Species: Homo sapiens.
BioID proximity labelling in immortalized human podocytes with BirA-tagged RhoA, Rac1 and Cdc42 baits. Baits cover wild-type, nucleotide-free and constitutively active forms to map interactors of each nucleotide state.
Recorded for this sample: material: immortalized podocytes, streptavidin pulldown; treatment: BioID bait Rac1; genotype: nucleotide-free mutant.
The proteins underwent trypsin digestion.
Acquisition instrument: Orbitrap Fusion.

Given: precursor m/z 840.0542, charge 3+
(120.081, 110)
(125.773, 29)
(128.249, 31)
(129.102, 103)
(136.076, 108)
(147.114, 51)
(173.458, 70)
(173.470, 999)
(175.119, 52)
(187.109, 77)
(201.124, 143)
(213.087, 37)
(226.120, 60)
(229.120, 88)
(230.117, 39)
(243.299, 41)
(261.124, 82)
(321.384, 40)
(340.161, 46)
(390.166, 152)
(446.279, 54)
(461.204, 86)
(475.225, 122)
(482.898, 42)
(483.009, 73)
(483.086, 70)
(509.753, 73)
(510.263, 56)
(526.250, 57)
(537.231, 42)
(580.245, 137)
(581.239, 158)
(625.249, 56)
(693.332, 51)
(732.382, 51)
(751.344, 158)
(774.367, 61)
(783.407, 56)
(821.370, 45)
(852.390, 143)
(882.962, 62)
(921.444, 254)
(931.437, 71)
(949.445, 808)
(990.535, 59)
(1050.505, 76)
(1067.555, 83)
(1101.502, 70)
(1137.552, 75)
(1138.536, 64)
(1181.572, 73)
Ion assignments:
y9 949.445
b7 921.444
y5 581.239
y7 751.344
PYE internal 390.166
y8 852.390
IS internal 201.124
y9++ 475.225
imm F 120.081
imm Y 136.076
a2 229.120
PYEA internal 461.204
PY internal 261.124
y10 1050.505
b9 1181.572
b8++ 509.753
y9-H2O 931.437
b6 774.367
y1 175.119
Ranking:
#1 [Formyl]-DILKEM[Oxidation]FPYEASTPTGISASC[Carboxymethyl]R, probability 70%
#2 DILK[Formyl]EM[Oxidation]FPYEASTPTGISASC[Carboxymethyl]R, probability 15%